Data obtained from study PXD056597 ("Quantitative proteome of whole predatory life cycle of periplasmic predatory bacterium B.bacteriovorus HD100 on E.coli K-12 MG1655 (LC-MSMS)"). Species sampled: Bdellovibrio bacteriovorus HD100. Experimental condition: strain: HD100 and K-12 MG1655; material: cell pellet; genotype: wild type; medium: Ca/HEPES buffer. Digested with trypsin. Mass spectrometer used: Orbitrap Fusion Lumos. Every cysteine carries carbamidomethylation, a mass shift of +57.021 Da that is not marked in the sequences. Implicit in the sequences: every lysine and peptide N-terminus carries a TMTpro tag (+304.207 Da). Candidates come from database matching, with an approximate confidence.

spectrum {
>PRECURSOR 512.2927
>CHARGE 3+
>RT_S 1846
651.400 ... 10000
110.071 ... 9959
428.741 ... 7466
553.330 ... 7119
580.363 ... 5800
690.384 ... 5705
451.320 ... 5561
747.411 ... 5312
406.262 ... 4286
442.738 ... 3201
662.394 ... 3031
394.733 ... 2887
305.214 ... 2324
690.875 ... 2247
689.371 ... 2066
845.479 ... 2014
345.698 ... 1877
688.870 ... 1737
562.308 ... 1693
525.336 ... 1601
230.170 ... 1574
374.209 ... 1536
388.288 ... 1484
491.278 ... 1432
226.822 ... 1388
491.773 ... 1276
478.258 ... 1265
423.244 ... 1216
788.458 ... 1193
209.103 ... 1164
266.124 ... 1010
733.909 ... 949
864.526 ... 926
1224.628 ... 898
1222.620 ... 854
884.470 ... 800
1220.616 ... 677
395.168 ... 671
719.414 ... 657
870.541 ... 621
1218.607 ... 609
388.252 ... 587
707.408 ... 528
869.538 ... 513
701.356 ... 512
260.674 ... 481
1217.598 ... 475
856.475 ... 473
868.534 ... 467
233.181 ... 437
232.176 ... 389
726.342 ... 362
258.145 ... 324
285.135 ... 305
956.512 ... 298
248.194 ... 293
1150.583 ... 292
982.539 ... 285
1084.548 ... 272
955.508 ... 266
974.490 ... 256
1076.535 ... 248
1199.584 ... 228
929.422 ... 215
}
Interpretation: TFHGHAEK [99%]
Elemental formula: C57[13C]14H109N15[15N]4O18; Mass error: +0.9 ppm; Explained intensity: 71%; Cleavages seen: 7 of 7; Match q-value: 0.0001; From protein: Small ribosomal subunit protein uS19 (rpsS, Q6MJ18); Protein's organism: Bdellovibrio bacteriovorus; Observed mass: 1533.856 Da; Residues the ladder does not order: none
Labelled peaks:
- 651.400: y3
- 110.071: H immonium
- 553.330: b2
- 580.363: y2
- 690.384: b3
- 451.320: y1
- 747.411: b4
- 406.262: b1
- 442.738: b5(2+)
- 662.394: a3
- 394.733: y4(2+)
- 305.214: tag ion
- 845.479: y5
- 345.698: b3(2+)
- 525.336: a2
- 374.209: b4(2+)
- 491.773: y6(2+)
- 478.258: b6(2+)
- 423.244: y5(2+)
- 788.458: y4
- 209.103: int(HA)
- 266.124: int(GHA)
- 884.470: b5
- 395.168: int(GHAE)
- 719.414: a4
- 856.475: a5
- 285.135: int(FH)
- 956.512: b6+i
- 982.539: y6
- 1084.548: b7
- 955.508: b6